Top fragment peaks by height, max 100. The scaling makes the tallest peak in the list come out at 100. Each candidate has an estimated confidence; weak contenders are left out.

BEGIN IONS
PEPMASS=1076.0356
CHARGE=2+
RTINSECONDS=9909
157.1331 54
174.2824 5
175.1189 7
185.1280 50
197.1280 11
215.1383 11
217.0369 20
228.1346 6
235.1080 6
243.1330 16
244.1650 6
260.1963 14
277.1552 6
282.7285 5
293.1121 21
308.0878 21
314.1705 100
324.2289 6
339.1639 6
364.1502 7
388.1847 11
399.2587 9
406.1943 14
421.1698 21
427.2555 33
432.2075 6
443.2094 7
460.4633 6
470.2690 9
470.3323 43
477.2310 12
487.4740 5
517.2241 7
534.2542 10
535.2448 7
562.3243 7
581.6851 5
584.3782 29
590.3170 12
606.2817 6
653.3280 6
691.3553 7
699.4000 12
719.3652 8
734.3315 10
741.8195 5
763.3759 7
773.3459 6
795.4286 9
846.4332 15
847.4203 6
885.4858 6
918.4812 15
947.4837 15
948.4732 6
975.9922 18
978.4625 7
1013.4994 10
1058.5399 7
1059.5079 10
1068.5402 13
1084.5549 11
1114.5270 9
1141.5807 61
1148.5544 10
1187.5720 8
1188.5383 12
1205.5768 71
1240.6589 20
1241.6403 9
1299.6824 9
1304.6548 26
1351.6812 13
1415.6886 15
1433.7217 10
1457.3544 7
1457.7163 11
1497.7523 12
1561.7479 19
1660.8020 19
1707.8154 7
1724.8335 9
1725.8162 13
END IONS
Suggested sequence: AIEIYEQVGSNTM[+15.9949]DNPLLK (99%)
Formula: C93H151N23O33S
Intensity explained: 65%
Cleavages seen: 14 of 18
Source protein: Zgc:158643 (napbb, A1L245)
Species: Danio rerio
Stretches of unproven order: A1-I2, S10-N11, P16-L17, L18-K19
Ion assignments:
260.1963 y2
470.3323 y4
584.3782 y5
699.4000 y6
846.4332 y7
947.4837 y8
1148.5544 y10
1205.5768 y11
1304.6548 y12
1561.7479 y14
1724.8335 y15
185.1280 b2
314.1705 b3
427.2555 b4
590.3170 b5
719.3652 b6
847.4203 b7
1084.5549 y10-CH4SO
1141.5807 y11-CH4SO
1188.5383 y11-NH3
1415.6886 y13-NH3
1497.7523 y14-CH4SO
1707.8154 y15-NH3
1187.5720 b11-NH3
157.1331 a2
399.2587 a4
562.3243 a5
215.1383 IE-CO internal
228.1346 QV internal
243.1330 IE internal
277.1552 IY internal
293.1121 YE internal
324.2289 PLL internal
388.1847 EIY-H2O internal
406.1943 EIY internal
421.1698 YEQ internal
534.2542 IYEQ internal

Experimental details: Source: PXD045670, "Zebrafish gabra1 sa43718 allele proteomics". Biological source: Danio rerio. Proteomics of whole brain homogenates from zebrafish larvae carrying the gabra1 sa43718 nonsense allele compared with wildtype siblings. Pools of nine brains per genotype with two biological replicates were analysed to find proteins with abnormal expression after loss of gabra1 function. Sample details: material: whole brain homogenate. Cleaved with trypsin. Measured on Q Exactive.